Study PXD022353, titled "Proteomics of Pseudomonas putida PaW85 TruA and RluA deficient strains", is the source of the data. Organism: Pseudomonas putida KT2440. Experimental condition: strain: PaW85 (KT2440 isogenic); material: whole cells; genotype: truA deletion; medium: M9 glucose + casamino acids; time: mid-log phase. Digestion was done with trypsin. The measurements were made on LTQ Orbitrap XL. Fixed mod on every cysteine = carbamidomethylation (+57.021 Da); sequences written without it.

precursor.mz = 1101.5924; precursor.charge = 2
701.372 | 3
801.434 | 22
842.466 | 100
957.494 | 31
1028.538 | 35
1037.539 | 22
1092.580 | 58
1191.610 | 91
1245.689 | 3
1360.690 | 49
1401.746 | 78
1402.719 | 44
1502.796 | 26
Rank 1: IASITDVTPIPHN(+0.98)GCRPPKK (prob. 90%)
Modified residues: deamidation on N13
Theoretical neutral mass: 2201.1627 Da
Error: +3.4 ppm
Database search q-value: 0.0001
Source protein: Small ribosomal subunit protein uS11 (rpsK, P59374)
Precursor neutral mass: 2201.170 Da
Residues the ladder does not order: I1-V7, P9-I10, P11-H12, G14-K19
What each peak is: 842.466 -> y7, 1191.610 -> y10, 1401.746 -> y12, 1092.580 -> p-18^2, 1360.690 -> b13, 1028.538 -> b19^2, 957.494 -> y8, 1502.796 -> y13, 801.434 -> b8, 1245.689 -> b12, 701.372 -> y12^2